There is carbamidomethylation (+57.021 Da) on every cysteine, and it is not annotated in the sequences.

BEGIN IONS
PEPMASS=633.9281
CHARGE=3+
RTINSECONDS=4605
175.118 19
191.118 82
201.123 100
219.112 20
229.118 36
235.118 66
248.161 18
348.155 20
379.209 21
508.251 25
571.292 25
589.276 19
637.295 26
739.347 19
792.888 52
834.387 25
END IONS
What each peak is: 175.118 y1, 201.123 a2, 229.118 b2, 235.118 int(PH), 379.209 y3, 508.251 y4, 637.295 y5
Proposed peptides:
- EVVPHS(+79.97)PAAS(+79.97)QEEFGR (confidence 0.90)
Modified residues: phosphorylation on S6 and phosphorylation on S10
Molecular formula: C75H116N22O32P2
Monoisotopic mass: 1898.7601 Da
Error: +1.2 ppm
Share of listed intensity explained: 51%
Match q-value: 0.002
Neutral mass: 1898.762 Da

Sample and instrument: Derived from Caenorhabditis elegans. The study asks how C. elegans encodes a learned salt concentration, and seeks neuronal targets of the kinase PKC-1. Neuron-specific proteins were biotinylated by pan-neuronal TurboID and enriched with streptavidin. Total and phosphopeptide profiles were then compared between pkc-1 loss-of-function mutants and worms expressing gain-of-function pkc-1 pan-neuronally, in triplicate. Sample conditions: material: whole animals, neuronal proteins labelled by TurboID; genotype: pan-neuronal pkc-1(A160E) gain of function; pan-neuronal TurboID; time: young adult; extract: streptavidin-enriched proteins, phosphopeptides. Digestion of the proteins employed trypsin. The spectra come from Q Exactive HF, and fragmentation was by HCD.